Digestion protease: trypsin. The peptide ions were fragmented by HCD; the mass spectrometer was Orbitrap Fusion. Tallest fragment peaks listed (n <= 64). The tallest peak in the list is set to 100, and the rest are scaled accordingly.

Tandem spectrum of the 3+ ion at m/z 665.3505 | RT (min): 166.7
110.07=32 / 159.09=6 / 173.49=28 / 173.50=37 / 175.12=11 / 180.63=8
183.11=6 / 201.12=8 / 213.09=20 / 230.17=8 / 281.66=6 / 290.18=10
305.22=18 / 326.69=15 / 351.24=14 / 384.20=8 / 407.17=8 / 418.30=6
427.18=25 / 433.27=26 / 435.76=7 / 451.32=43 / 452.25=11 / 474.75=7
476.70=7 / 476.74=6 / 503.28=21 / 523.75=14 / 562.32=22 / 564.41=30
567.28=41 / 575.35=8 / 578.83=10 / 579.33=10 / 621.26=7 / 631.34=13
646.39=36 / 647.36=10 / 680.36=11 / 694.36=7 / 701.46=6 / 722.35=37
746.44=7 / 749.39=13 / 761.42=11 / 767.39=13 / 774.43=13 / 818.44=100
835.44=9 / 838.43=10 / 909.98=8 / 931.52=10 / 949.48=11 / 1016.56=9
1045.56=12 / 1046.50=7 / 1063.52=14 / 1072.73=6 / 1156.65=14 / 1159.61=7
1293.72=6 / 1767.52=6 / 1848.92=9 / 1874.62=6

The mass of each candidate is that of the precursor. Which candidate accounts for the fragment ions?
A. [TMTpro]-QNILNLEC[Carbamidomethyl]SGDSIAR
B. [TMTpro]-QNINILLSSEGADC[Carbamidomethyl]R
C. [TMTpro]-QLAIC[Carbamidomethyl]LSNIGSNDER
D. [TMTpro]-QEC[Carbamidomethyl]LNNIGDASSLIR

Chosen: D ([TMTpro]-QEC[Carbamidomethyl]LNNIGDASSLIR). Number of matched b and y ions: 2 for A, 3 for B, 2 for C and 14 for D.

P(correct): 99%
Matched peaks: 175.12 y(1) | 305.22 intact tag | 433.27 b(1) | 562.32 b(2) | 575.35 y(5) | 646.39 y(6) | 694.36 a(3) | 722.35 b(3) | 761.42 y(7) | 818.44 y(8) | 835.44 b(4) | 931.52 y(9) | 949.48 b(5) | 1045.56 y(10) | 1046.50 b(6)-NH3 | 1063.52 b(6) | 1159.61 y(11)
Probable co-eluting peptide: [TMTpro]-M[Oxidation]DISAPDVDVHGPDWHLK[TMTpro] (4+, m/z 664.85): 451.32 y(1) | 564.41 y(2) | 567.28 b(2) | 680.36 b(3) | 701.46 y(3) | 767.39 b(4) | 838.43 b(5) | 1156.65 y(7) | 1293.72 y(8)